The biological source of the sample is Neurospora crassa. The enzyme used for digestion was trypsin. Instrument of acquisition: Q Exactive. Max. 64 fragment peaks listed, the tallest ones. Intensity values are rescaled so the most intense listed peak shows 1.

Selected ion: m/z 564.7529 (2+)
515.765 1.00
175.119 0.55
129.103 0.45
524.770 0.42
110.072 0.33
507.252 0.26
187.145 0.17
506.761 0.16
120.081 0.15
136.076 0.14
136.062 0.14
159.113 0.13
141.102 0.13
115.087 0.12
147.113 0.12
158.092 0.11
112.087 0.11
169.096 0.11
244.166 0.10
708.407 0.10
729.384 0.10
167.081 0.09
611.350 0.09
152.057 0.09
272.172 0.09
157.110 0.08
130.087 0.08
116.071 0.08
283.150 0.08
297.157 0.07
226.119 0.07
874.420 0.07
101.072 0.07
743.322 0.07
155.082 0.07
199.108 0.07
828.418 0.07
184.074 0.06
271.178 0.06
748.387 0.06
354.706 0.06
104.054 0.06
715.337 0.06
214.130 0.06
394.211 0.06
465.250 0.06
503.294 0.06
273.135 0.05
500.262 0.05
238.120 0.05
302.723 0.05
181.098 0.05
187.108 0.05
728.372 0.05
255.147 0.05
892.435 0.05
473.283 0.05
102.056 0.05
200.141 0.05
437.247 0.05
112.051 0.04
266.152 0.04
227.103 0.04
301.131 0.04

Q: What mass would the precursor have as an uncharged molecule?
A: It is 1127.491 Da, since (m/z − 1.00728) × 2 gives that value.

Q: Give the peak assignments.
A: 175.119 [y1 +R] | 503.294 [y5] | 748.387 [y7 +MN] | 214.130 [b2 +RG] | 157.110 [y1-H2O] | 158.092 [y1-NH3] | 271.178 [y2-NH3] | 874.420 [y9-H3PO4] | 283.150 [b3-H3PO4] | 743.322 [b8-H3PO4] | 515.765 [precursor-H3PO4^2] | 104.054 [imm(M)] | 112.087 [imm(R-NH3)]

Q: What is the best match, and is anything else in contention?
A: RGS[+79.9663]MNGSALR
ID confidence: 98%

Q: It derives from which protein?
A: Spo7-domain-containing protein (NCU06331, Q7SAA0), residues 364 to 373.

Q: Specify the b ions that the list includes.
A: b2.

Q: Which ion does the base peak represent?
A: m/z 515.765, ion precursor-H3PO4^2, the whole peptide after loss of phosphoric acid.